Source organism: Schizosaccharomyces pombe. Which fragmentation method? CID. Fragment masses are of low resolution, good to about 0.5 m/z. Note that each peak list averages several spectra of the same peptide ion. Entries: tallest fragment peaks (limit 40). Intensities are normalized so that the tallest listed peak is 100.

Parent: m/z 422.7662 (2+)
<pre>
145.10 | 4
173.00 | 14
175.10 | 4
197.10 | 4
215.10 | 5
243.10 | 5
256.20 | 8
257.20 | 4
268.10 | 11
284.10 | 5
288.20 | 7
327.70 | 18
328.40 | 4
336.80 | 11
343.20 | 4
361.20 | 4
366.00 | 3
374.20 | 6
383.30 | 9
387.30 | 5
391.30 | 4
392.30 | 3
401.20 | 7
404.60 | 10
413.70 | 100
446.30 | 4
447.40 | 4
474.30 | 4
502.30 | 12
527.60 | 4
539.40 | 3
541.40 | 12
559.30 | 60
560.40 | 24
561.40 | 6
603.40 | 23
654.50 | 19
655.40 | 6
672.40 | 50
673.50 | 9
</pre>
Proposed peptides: {"ATLGTLLR": "99%"}
Chemical formula: C37H69N11O11
Assignments:
<pre>
145.10 | 4 (a_2)
173.00 | 14 (b_2)
175.10 | 4 (y_1)
197.10 | 4 (unknown)
215.10 | 5 (unknown)
243.10 | 5 (unknown)
256.20 | 8 (unknown)
257.20 | 4 (unknown)
268.10 | 11 (b_3-H2O)
284.10 | 5 (unknown)
288.20 | 7 (y_2)
327.70 | 18 (y_6-H2O++)
328.40 | 4 (unknown)
336.80 | 11 (y_6++)
343.20 | 4 (b_4)
361.20 | 4 (unknown)
366.00 | 3 (unknown)
374.20 | 6 (unknown)
383.30 | 9 (y_3-H2O)
387.30 | 5 (y_7++)
391.30 | 4 (unknown)
392.30 | 3 (unknown)
401.20 | 7 (y_3)
404.60 | 10 (unknown)
413.70 | 100 (prec-H2O++)
446.30 | 4 (unknown)
447.40 | 4 (unknown)
474.30 | 4 (unknown)
502.30 | 12 (y_4)
527.60 | 4 (unknown)
539.40 | 3 (b_6-H2O)
541.40 | 12 (y_5-H2O)
559.30 | 60 (y_5)
560.40 | 24 (y_5 iso1)
561.40 | 6 (unknown)
603.40 | 23 (unknown)
654.50 | 19 (unknown)
655.40 | 6 (unknown)
672.40 | 50 (y_6)
673.50 | 9 (y_6 iso1)
</pre>